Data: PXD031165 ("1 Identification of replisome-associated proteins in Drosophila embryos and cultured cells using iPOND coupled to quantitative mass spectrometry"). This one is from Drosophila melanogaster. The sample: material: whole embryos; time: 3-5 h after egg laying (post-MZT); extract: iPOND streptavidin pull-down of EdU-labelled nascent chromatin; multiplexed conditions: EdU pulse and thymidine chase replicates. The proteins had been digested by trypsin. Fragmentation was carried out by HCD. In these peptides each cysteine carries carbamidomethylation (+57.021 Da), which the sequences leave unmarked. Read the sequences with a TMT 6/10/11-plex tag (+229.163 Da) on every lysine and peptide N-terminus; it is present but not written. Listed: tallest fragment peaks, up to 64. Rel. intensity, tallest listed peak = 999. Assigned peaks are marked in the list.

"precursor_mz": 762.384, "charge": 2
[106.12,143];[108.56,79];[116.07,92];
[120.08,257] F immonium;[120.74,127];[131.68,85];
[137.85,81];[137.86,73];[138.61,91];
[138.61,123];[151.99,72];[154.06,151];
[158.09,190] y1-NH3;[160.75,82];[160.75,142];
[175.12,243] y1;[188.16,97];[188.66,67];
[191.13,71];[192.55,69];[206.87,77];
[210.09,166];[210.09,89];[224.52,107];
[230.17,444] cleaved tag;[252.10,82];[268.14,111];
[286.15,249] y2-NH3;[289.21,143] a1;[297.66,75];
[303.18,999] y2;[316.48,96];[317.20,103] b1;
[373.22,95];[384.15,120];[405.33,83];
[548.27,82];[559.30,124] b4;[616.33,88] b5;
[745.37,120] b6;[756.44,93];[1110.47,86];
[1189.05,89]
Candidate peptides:
1. SAGNGETLFDQR (prob. 99%)
Calculated monoisotopic mass: 1522.7579 Da
Matched intensity: 49%
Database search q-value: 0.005
Protein: Puff-specific protein Bx42 (Bx42, P39736)
Residues: 410-421
Organism: Drosophila melanogaster
Observed mass: 1522.753 Da
Residues whose order the peaks leave open: A2-N4, T7-D10